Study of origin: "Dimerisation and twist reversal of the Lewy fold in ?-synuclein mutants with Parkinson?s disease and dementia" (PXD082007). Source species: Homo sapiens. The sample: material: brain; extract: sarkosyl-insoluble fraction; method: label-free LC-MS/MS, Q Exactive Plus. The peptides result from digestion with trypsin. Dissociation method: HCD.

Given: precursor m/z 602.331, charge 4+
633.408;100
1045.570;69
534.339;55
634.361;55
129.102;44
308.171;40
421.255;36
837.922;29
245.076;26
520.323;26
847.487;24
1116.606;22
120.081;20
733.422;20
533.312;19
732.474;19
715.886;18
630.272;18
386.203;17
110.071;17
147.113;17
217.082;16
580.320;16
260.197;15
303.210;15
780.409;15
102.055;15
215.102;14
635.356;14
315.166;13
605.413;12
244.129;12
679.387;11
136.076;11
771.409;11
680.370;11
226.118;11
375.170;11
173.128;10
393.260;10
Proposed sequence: LGHILVVDEADKAPTNVTC[Carbamidomethyl]ILK [high, 99%]
Elemental formula: C106H180N28O33S
Monoisotopic mass: 2405.2988 Da
Intensity explained: 78%
Bond coverage: 14 of 21
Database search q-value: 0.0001
Protein match: von Willebrand factor A domain-containing protein 8 (VWA8, A3KMH1)
Organism: Homo sapiens
Peak identities: 102.055 imm. E, 110.071 imm. H, 129.102 y1-H2O, 147.113 y1, 215.102 VD internal, 217.082 DE-CO internal, 244.129 DK internal, 245.076 DE internal, 260.197 y2, 308.171 b3, 315.166 ADK internal, 375.170 TC[Carbamidomethyl]I internal, 386.203 ADKA internal, 393.260 a4, 421.255 b4, 533.312 y4, 534.339 b5, 605.413 a6, 633.408 b6, 634.361 y5, 680.370 y12²⁺, 715.886 y13²⁺, 732.474 b7, 733.422 y6, 837.922 y15²⁺, 1045.570 y9, 1116.606 y10